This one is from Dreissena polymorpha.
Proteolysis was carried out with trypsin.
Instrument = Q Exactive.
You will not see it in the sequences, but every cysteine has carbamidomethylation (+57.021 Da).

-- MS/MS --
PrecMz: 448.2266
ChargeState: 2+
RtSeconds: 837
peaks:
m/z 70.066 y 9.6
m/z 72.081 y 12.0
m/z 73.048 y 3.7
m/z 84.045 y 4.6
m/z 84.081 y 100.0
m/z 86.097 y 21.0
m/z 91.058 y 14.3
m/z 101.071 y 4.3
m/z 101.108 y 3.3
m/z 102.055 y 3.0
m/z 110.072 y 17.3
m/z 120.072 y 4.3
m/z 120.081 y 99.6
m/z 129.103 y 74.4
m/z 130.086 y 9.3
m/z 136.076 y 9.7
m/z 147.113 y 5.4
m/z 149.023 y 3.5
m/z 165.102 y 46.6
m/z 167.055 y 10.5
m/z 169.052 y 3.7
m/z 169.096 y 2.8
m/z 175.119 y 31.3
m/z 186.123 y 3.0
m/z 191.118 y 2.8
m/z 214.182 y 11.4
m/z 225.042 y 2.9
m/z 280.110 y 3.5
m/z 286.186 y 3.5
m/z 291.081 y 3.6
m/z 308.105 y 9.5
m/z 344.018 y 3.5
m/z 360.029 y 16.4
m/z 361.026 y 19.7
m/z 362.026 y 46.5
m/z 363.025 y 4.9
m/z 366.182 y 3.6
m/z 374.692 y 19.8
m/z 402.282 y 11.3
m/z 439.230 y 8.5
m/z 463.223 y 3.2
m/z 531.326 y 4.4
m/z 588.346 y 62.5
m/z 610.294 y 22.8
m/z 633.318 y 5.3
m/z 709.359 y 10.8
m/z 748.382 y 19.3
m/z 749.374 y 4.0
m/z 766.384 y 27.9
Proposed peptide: FCGEVKR (firm, 98%)
Chemical formula: C38H62N12O11S
Error: +0.5 ppm
Intensity explained: 47%
Bond coverage: 5 of 6
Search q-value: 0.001
From protein: CYRIA/CYRIB Rac1 binding domain-containing protein (DPMN_115329, A0A9D4KLQ9)
Species: Dreissena polymorpha
Fragment matches:
175.119  y1
402.282  y3
531.326  y4
588.346  y5
748.382  y6
374.692  y6^2
308.105  b2
286.186  y2-NH3
366.182  y6-NH3^2
280.110  a2
72.081  imm. V
84.045  imm. E-H2O
84.081  imm. K-NH3
101.108  imm. K
102.055  imm. E
120.081  imm. F